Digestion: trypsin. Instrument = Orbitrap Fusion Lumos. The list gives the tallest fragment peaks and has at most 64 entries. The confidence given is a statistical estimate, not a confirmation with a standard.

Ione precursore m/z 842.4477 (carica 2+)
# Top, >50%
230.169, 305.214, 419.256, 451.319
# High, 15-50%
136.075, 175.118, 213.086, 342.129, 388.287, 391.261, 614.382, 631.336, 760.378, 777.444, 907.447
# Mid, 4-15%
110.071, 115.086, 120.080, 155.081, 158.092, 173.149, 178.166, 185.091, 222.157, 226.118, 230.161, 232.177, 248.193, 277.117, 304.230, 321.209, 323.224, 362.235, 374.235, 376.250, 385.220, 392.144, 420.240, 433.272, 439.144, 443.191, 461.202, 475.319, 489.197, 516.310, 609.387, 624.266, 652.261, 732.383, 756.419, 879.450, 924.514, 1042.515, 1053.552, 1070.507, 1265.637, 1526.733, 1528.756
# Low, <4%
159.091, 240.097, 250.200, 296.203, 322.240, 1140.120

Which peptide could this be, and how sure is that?
(+304.21)-NPDEFYYK(+304.21) (near certain, 99%)

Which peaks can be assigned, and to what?
  120.080 F immonium
  136.075 Y immonium
  185.091 internal-PD-CO
  213.086 internal-PD
  277.117 internal-EF
  305.214 tag ion
  342.129 internal-PDE
  391.261 a_1
  392.144 internal-DEF
  419.256 b_1
  451.319 y_1
  489.197 internal-PDEF
  516.310 b_2
  614.382 y_2
  631.336 b_3
  652.261 internal-PDEFY
  732.383 a_4
  760.378 b_4
  777.444 y_3
  879.450 a_5
  907.447 b_5
  924.514 y_4
  1042.515 a_6
  1053.552 y_5
  1070.507 b_6
  1265.637 y_7

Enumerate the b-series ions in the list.
b1, b2, b3, b4, b5 and b6.

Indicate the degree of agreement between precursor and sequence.
From the calculated m/z, 842.4473, an error of +0.4 ppm follows.

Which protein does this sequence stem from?
Probable U3 small nucleolar RNA-associated protein 11 (Utp11, Q9CZJ1), residues 62 to 69.

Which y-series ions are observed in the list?
y1, y2, y3, y4, y5 and y7.